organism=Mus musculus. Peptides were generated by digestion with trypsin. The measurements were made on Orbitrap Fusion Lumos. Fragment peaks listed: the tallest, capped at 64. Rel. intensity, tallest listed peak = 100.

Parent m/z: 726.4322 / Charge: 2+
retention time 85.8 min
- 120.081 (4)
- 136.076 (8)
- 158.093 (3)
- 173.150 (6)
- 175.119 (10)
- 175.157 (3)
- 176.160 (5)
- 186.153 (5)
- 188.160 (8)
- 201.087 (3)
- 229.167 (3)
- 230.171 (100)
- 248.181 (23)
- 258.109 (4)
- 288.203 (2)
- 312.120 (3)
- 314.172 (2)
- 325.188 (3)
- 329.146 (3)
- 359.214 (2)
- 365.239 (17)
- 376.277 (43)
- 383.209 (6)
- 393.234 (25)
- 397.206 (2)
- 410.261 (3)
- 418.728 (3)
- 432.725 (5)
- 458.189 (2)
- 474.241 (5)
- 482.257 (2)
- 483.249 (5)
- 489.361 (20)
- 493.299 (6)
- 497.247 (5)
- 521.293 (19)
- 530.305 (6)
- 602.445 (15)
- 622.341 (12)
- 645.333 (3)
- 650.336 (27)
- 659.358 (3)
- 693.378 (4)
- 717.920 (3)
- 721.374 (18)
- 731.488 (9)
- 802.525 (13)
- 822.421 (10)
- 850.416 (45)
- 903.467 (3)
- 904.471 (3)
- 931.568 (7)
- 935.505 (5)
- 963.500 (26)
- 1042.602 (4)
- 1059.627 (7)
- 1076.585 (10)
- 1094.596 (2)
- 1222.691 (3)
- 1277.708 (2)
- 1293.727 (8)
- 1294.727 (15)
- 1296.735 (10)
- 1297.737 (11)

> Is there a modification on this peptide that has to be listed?
Yes: a TMT 6/10/11-plex tag on the N-terminus and a TMT 6/10/11-plex tag on K8.

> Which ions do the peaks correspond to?
y1 at 376.277, y2 at 489.361, y3 at 602.445, y4 at 731.488, y5 at 802.525, y6 at 931.568, y7 at 1059.627, b1 at 393.234, b2 at 521.293, b3 at 650.336, b4 at 721.374, b5 at 850.416, b6 at 963.500, b7 at 1076.585, y7-NH3 at 1042.602, a1 at 365.239, a2 at 493.299, a3 at 622.341, a4 at 693.378, a5 at 822.421, a6 at 935.505, precursor-NH3²⁺ at 717.920, int. EA at 201.087, int. QE at 258.109, int. AEL at 314.172, int. QEA at 329.146, int. QEAE at 458.189, Imm-Y at 136.076, intact tag at 230.171

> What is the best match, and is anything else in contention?
(tmt)-YQEAELLK(tmt)
Estimated probability: 99%